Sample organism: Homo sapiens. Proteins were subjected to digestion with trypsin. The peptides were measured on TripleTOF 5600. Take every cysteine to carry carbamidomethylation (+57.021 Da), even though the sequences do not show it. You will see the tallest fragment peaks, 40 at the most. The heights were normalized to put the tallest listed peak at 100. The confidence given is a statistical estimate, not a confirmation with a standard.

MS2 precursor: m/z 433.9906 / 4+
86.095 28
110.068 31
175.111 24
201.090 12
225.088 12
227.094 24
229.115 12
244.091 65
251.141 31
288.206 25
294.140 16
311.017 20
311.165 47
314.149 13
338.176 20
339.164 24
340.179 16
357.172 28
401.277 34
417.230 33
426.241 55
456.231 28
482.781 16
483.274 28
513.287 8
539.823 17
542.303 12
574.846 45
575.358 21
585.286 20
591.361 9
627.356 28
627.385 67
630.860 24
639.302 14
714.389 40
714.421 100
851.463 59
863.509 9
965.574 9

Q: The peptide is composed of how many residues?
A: Length: 15 residues.

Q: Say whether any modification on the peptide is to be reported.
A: No, nothing to report.

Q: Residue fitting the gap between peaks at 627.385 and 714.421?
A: Gap: 87.036 | Match: serine (S) | Residue mass: 87.032

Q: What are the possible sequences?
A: ENIVEAIIHSPELIR
Confidence: 99%

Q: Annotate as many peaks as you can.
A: 288.206 (y2+) | 627.385 (y5+) | 714.421 (y6+) | 851.463 (y7+) | 426.241 (y7++) | 482.781 (y8++) | 574.846 (y10++) | 244.091 (b2+) | 357.172 (b3+) | 585.286 (b5+) | 417.230 (y7-H2O++) | 630.860 (y11-NH3++) | 339.164 (b3-H2O+) | 639.302 (b6-NH3+) | 714.389 (b13-H2O++) | 86.095 (imm. L/I)

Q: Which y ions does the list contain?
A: y2, y5, y6, y7, y8 and y10.

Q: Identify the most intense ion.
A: The peak at m/z 714.421 is y6+: the last 6 residues (SPELIR), charge 1+.

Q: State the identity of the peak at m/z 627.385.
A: The ion y5+ accounts for m/z 627.385: the last 5 residues (PELIR), charge 1+.

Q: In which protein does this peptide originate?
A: Importin-7 (IPO7, O95373), residues 93 to 107.